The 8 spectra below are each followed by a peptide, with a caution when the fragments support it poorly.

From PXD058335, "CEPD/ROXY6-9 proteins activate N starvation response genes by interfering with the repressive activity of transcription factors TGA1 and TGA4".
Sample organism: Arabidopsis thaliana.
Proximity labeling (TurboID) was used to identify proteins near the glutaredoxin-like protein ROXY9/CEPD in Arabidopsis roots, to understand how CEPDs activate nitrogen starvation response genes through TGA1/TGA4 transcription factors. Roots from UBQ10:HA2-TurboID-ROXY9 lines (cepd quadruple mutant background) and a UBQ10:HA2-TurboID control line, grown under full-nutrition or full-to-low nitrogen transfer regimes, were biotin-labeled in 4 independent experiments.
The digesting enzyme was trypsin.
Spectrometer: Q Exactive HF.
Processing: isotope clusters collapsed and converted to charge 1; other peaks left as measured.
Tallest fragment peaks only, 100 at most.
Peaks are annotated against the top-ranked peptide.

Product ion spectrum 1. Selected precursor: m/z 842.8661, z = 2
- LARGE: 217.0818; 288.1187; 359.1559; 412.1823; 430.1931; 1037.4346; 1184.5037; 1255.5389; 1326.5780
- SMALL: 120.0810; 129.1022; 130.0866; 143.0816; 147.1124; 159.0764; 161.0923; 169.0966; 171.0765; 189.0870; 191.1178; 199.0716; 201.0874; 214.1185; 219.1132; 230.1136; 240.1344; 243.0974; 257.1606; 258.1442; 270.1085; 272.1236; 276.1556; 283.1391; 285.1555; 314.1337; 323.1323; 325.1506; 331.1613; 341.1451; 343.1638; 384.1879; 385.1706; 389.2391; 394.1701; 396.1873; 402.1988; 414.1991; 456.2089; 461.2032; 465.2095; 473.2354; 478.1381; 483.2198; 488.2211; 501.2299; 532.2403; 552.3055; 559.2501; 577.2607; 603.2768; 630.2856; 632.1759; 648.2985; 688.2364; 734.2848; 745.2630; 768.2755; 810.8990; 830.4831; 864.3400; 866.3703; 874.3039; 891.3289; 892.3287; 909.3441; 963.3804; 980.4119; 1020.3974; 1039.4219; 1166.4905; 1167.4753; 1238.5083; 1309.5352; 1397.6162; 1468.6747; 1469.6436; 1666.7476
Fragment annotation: 147.1124 y1 +K | 276.1556 y2 +E | 389.2391 y3 +L | 552.3055 y4 +Y | 866.3703 y7 +D[-18.0106]GC[+57.0215] | 980.4119 y8 +N | 1037.4346 y9 +G | 1184.5037 y10 +F | 1255.5389 y11 +A | 1326.5780 y12 +A | 1397.6162 y13 +A | 217.0818 b2 +SE | 288.1187 b3 +A | 359.1559 b4 +A | 430.1931 b5 +A | 501.2299 b6 +A | 648.2985 b7 +F | 129.1022 y1-H2O | 130.0866 y1-NH3 | 258.1442 y2-H2O | 963.3804 y8-NH3 | 1166.4905 y10-H2O | 1167.4753 y10-NH3 | 1238.5083 y11-NH3 | 199.0716 b2-H2O | 270.1085 b3-H2O | 341.1451 b4-H2O | 412.1823 b5-H2O | 483.2198 b6-H2O | 630.2856 b7-H2O | 189.0870 a2 | 331.1613 a4 | 402.1988 a5 | 473.2354 a6 | 143.0816 AA internal | 191.1178 AF-CO internal | 201.0874 EA internal | 214.1185 AAA internal | 219.1132 AF internal | 272.1236 EAA internal | 285.1555 AAAA internal | 343.1638 EAAA internal | 478.1381 D[-18.0106]GC[+57.0215]Y internal | 120.0810 immonium F
Candidate peptides:
1. SEAAAAFGND[-18.0106]GC[+57.0215]YLEK (0.85)
Molecular formula: C72H105N19O26S
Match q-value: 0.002

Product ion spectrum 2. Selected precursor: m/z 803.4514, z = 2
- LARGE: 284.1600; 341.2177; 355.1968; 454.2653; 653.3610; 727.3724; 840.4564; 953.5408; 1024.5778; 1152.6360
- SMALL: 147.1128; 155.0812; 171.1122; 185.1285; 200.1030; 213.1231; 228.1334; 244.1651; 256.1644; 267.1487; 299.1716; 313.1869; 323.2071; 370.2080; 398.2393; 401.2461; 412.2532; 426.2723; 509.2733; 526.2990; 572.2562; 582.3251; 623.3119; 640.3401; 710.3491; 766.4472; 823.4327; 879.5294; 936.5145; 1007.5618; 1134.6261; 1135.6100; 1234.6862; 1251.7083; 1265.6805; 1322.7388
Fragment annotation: 147.1128 y1 +K | 244.1651 y2 +P | 341.2177 y3 +P | 398.2393 y4 +G | 526.2990 y5 +Q | 640.3401 y6 +N | 727.3724 y7 +S | 840.4564 y8 +L | 953.5408 y9 +L | 1024.5778 y10 +A | 1152.6360 y11 +Q | 1251.7083 y12 +V | 1322.7388 y13 +A | 213.1231 b2 +[+27.9949]-AL | 284.1600 b3 +A | 355.1968 b4 +A | 454.2653 b5 +V | 582.3251 b6 +Q | 653.3610 b7 +A | 766.4472 b8 +L | 879.5294 b9 +L | 1265.6805 b13 | 323.2071 y3-H2O | 509.2733 y5-NH3 | 623.3119 y6-NH3 | 710.3491 y7-NH3 | 823.4327 y8-NH3 | 936.5145 y9-NH3 | 1134.6261 y11-H2O | 1135.6100 y11-NH3 | 1234.6862 y12-NH3 | 185.1285 a2 | 256.1644 a3 | 426.2723 a5 | 155.0812 GP internal | 171.1122 AV internal | 200.1030 QA internal | 228.1334 VQ internal | 299.1716 AVQ internal | 313.1869 QAL internal | 370.2080 AAVQ internal | 412.2532 VQAL internal
Candidate peptides:
1. [+27.9949]-ALAAVQALLSNQGPPK (0.90)
Molecular formula: C71H120N20O22
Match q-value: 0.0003

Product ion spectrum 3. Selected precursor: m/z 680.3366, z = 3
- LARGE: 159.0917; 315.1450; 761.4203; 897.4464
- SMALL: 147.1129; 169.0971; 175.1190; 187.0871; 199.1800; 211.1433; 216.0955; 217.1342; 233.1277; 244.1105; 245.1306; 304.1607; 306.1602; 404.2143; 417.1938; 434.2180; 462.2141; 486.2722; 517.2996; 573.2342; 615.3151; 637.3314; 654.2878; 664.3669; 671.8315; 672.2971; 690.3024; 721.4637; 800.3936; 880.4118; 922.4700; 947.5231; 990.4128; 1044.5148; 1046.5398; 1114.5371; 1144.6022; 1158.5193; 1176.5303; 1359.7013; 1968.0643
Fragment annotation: 147.1129 y1 +K | 404.2143 y3 +QE | 517.2996 y4 +L | 664.3669 y5 +F | 761.4203 y6 +P | 947.5231 y8 +SV | 990.4128 b10 | 1176.5303 b12 +VS | 573.2342 b5-H2O | 672.2971 b6-H2O | 1158.5193 b12-H2O | 216.0955 a2
Candidate peptides:
1. ENVM[+15.9949]TVGGGEVSVPFLQEK as its M+3 isotope (0.99)
Molecular formula: C88H142N22O31S

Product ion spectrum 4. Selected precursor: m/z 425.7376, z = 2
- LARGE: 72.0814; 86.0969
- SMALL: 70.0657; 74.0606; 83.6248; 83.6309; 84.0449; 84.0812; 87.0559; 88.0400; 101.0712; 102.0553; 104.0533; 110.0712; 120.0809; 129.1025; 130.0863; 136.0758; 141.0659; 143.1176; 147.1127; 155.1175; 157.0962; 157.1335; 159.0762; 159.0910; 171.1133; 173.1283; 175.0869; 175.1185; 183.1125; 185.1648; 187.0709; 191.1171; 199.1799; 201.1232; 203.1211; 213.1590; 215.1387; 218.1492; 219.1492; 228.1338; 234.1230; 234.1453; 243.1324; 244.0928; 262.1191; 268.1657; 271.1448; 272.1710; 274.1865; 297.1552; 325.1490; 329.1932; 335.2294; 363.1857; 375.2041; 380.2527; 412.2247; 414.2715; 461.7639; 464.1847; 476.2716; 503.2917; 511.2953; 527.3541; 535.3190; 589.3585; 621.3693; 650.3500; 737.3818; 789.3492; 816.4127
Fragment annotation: 147.1127 y1 +K | 234.1453 y2 +S | 363.1857 y3 +E | 476.2716 y4 +L | 589.3585 y5 +L | 262.1191 b2 +NF | 375.2041 b3 +L | 129.1025 y1-H2O | 130.0863 y1-NH3 | 87.0559 a1 | 234.1230 a2 | 84.0449 immonium E-H2O | 84.0812 immonium K-NH3 | 86.0969 immonium L/I | 102.0553 immonium E | 120.0809 immonium F
Candidate peptides:
1. NFLLESK (0.65)
2. ISDFGLAK (0.15)
More than one sequence is compatible with the scan.

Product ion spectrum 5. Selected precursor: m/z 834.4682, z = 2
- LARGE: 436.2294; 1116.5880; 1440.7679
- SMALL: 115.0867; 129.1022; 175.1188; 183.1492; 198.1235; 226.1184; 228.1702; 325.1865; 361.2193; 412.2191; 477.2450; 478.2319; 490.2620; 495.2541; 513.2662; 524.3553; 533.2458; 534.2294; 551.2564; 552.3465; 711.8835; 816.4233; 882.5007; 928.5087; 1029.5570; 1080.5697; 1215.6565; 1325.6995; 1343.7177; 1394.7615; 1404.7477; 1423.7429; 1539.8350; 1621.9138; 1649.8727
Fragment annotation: 175.1188 y1 +R | 361.2193 y3 +VS | 490.2620 y4 +E | 928.5087 y8 | 1029.5570 y9 +T | 1116.5880 y10 +S | 1215.6565 y11 +V | 1343.7177 y12 +Q | 1440.7679 y13 +P | 1539.8350 y14 +V | 228.1702 b2 +KV | 552.3465 b5 +PQV | 1325.6995 y12-H2O | 1423.7429 y13-NH3 | 711.8835 y13-H2O++ | 524.3553 a5 | 198.1235 PQ-CO internal | 226.1184 PQ internal | 325.1865 VPQ internal | 412.2191 PQVS internal | 513.2662 PQVST internal
Candidate peptides:
1. KVPQVSTPT[+27.9949]LVEVSR (0.80)
2. KVPQVST[+27.9949]PTLVEVSR (0.05)
Same sequence; the site is what is uncertain.

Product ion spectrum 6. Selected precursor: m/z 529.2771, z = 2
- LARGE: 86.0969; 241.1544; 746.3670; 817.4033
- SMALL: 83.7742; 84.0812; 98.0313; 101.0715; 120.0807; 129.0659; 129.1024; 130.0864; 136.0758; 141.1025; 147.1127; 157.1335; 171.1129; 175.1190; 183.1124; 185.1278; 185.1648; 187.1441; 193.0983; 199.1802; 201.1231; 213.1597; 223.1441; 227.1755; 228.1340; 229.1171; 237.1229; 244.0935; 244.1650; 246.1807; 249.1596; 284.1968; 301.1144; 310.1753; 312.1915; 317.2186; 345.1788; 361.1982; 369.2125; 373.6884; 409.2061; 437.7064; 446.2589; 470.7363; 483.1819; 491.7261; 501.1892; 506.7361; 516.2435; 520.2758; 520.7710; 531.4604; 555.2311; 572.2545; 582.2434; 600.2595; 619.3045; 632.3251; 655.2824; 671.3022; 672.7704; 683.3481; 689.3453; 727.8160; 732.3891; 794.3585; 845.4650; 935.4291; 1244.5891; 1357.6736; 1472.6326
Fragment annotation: 147.1127 y1 +K | 246.1807 y2 +V | 317.2186 y3 +A | 446.2589 y4 +E | 632.3251 y6 +GE | 689.3453 y7 +G | 345.1788 y7++ | 746.3670 y8 +G | 373.6884 y8++ | 817.4033 y9 +A | 409.2061 y9++ | 241.1544 b2 +[+27.9949]-VL | 312.1915 b3 +A | 369.2125 b4 +G | 129.1024 y1-H2O | 130.0864 y1-NH3 | 223.1441 b2-H2O | 213.1597 a2 | 284.1968 a3 | 520.2758 parent-H2O++ | 520.7710 parent-NH3++ | 101.0715 AG-CO internal | 129.0659 AG internal | 157.1335 LA-CO internal | 171.1129 AV internal | 185.1278 LA internal | 244.0935 GGE internal | 301.1144 GGGE internal | 84.0812 immonium K-NH3 | 86.0969 immonium L/I
Candidate peptides:
1. [+27.9949]-VLAGGGEEAVK (0.85)
Molecular formula: C45H76N12O17
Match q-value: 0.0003

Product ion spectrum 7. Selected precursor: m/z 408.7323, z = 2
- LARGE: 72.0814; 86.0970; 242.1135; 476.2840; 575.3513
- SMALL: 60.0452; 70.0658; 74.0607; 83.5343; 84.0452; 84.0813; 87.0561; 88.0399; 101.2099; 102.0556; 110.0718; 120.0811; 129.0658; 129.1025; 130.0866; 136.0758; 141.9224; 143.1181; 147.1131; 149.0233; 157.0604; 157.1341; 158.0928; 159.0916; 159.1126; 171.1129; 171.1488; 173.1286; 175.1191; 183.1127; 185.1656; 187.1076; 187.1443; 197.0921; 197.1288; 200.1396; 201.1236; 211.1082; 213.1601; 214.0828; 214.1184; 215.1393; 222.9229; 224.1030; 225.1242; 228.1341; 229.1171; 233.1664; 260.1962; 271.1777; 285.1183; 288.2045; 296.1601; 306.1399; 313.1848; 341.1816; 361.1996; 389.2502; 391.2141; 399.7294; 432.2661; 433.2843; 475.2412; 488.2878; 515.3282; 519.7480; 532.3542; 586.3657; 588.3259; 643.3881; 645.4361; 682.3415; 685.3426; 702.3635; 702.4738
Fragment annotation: 175.1191 y1 +R | 288.2045 y2 +I | 389.2502 y3 +T | 476.2840 y4 +S | 575.3513 y5 +V | 242.1135 b2 +[+27.9949]-NV | 341.1816 b3 +V | 158.0928 y1-NH3 | 271.1777 y2-NH3 | 224.1030 b2-H2O | 214.1184 a2 | 313.1848 a3 | 399.7294 parent-H2O++ | 159.1126 VS-CO internal | 187.1076 VS internal | 187.1443 TI-CO internal | 197.1288 TI-H2O internal | 215.1393 TI internal | 60.0452 immonium S | 72.0814 immonium V | 74.0607 immonium T | 86.0970 immonium L/I | 87.0561 immonium N
Candidate peptides:
1. [+27.9949]-NVVSTIR (0.85)
Molecular formula: C34H61N11O12
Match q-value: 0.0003

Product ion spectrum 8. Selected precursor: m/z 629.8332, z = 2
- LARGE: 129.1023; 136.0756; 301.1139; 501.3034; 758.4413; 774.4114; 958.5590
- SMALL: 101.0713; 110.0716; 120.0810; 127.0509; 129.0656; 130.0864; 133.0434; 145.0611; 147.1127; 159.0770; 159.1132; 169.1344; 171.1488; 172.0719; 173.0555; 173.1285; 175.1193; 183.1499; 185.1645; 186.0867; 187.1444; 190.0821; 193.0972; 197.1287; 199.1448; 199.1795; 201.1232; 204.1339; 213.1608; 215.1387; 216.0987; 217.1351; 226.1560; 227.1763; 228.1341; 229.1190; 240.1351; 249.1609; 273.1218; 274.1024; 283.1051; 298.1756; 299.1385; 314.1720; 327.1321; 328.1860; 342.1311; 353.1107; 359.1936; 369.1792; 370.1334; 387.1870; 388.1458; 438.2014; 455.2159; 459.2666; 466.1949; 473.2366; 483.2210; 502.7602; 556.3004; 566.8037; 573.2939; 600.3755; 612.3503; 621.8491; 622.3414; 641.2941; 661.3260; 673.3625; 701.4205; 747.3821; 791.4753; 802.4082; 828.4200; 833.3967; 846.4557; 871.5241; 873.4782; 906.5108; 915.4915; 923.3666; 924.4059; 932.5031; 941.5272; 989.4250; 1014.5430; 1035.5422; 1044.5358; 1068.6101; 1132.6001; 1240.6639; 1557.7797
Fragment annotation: 147.1127 y1 +K | 204.1339 y2 +G | 501.3034 y5 +PVT | 600.3755 y6 +V | 701.4205 y7 +T | 758.4413 y8 +G | 871.5241 y9 +L | 958.5590 y10 +S | 173.0555 b2 +N[+0.9840]G | 301.1139 b3 +Q | 388.1458 b4 +S | 129.1023 y1-H2O | 130.0864 y1-NH3 | 941.5272 y10-NH3 | 1068.6101 y11-H2O | 283.1051 b3-H2O | 370.1334 b4-H2O | 483.2210 b5-H2O | 641.2941 b7-H2O | 145.0611 a2 | 273.1218 a3 | 298.1756 TVP internal | 359.1936 SLGT internal | 101.0713 immonium Q
Candidate peptides:
1. N[+0.9840]GQSLGTVPVTGK (0.98)
Molecular formula: C53H91N15O20
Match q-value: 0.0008